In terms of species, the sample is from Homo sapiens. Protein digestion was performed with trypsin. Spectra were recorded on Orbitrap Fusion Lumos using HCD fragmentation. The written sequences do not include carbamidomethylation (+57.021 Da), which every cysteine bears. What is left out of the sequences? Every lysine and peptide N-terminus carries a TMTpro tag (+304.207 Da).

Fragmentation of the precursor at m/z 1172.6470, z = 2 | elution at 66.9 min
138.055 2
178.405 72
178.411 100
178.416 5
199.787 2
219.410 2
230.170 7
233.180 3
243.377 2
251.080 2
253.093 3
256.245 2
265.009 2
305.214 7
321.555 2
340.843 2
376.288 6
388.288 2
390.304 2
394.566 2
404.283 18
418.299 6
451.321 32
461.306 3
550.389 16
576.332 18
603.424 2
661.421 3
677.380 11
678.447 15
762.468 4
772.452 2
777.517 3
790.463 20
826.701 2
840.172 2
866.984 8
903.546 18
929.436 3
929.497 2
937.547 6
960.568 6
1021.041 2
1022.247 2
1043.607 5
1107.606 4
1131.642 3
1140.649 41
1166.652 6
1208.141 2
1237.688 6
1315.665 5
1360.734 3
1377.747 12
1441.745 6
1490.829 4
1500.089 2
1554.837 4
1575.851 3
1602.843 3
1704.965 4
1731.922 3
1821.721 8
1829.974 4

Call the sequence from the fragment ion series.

Precursor m/z 1172.6470, charge 2+, neutral mass 2343.279 Da.

y series, C-terminal residue first, counted from water plus a proton (19.018):
y1 451.321: +432.303 = K(+304.21)
y2 550.389: +99.068 = V
y3 678.447: +128.058 = Q
y4 777.517: +99.070 = V
y5 937.547: +160.030 = C(+57.02)
y7 1166.652: +229.105 = possibly Q + T
y8 1237.688: +71.036 = A
y10 1441.745: +204.057 = possibly G + M(+15.99)
y11 1554.837: +113.092 = L/I
Step from the final y ion to the whole peptide (MH+): 789.45 = a gap, left open

b series read N-terminus first; origin at a proton (1.007):
b1 404.283: +403.276 = V with the terminal +304.21
b2 461.306: +57.023 = G
b3 576.332: +115.026 = D
b4 677.380: +101.048 = T
b5 790.463: +113.083 = L/I
b6 903.546: +113.083 = L/I
b7 960.568: +57.022 = G
b8 1107.606: +147.038 = M(+15.99)

These singly charged ions give only part of the sequence: VGDTLLGM(+15.99)A{229.105}CVQVK. L = Leu or Ile.

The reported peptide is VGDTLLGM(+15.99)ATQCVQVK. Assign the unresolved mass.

TQ weighs 229.106, for the gap of 229.105.
Whole peptide: calculated 2343.279 Da, measured 2343.279.

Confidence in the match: 99%
Peak annotations: 1140.649 is parent-CH4SO++, 451.321 is y1, 790.463 is b5, 903.546 is b6, 404.283 is b1, 576.332 is b3, 550.389 is y2, 678.447 is y3, 1377.747 is y10-CH4SO, 677.380 is b4, 305.214 is intact tag, 960.568 is b7, 1166.652 is y7, 1441.745 is y10, 1237.688 is y8, 937.547 is y5, 376.288 is a1, 1043.607 is b8-CH4SO, 1704.965 is y13-CH4SO, 762.468 is a5, 1829.974 is b15-CH4SO, 1107.606 is b8, 1490.829 is y11-CH4SO, 1554.837 is y11, 461.306 is b2, 1602.843 is b13-CH4SO, 661.421 is y3-NH3, 777.517 is y4, 772.452 is b5-H2O